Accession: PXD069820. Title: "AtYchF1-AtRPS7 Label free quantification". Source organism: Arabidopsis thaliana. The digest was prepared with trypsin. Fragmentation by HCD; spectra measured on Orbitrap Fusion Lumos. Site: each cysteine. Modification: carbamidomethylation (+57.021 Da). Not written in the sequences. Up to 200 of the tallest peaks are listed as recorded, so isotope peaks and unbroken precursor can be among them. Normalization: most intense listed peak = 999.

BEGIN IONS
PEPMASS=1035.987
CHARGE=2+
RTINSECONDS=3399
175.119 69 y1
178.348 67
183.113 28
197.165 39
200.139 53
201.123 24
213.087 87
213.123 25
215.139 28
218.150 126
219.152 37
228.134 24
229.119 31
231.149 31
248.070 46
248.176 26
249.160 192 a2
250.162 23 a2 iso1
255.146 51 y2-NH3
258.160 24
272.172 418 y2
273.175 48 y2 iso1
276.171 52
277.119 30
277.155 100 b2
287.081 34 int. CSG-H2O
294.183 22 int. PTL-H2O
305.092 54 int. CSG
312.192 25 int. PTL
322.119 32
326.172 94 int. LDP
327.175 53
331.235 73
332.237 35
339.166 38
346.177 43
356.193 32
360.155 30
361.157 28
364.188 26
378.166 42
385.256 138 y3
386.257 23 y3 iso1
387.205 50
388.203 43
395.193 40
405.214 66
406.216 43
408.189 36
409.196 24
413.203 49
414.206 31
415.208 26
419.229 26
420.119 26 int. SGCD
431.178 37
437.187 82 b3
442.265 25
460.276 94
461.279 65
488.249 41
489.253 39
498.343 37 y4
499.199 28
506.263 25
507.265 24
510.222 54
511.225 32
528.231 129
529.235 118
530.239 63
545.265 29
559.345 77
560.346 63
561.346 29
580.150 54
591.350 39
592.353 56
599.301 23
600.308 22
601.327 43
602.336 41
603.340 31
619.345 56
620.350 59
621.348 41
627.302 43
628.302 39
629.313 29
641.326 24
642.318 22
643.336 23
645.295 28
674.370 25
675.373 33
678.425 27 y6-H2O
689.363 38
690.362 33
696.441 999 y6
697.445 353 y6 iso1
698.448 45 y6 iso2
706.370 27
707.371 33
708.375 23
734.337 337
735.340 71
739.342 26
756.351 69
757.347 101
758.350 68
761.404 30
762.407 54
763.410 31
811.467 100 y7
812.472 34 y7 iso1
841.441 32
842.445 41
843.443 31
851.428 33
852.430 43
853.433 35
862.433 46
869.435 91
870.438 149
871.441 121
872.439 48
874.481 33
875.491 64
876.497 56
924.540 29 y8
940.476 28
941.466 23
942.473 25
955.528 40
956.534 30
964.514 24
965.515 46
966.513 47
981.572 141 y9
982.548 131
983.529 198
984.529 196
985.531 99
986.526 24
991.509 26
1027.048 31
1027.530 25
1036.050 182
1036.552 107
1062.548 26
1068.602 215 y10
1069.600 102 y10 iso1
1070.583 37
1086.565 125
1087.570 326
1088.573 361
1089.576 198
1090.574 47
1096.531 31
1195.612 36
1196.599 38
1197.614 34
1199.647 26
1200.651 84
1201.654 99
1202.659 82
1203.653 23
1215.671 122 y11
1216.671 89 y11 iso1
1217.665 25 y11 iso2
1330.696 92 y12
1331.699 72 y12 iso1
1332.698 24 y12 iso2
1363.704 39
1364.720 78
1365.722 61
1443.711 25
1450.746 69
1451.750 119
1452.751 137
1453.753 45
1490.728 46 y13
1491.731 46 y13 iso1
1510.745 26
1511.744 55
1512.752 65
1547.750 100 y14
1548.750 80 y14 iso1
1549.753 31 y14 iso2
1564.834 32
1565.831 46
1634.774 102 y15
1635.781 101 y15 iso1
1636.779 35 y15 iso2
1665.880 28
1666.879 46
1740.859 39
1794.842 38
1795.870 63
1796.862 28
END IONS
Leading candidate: YLCSGCDFSGLDPTLIPR
Chance of being right: 0.99
Mods: only the fixed ones
Formula: C90H139N23O29S2
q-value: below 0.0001
Residues whose order the peaks leave open: Y1-L2, P13-T14
Probably mixed in: KFETLSYLPDLSDVELAK (2+), giving y2 218.150 | b2 276.171 | y3 331.235 | b3 405.214 | y4 460.276 | b4 506.263 | y5 559.345 | b5 619.345 | y6 674.370 | y7 761.404 | b7 869.435 | y10 1086.565 | y11 1199.647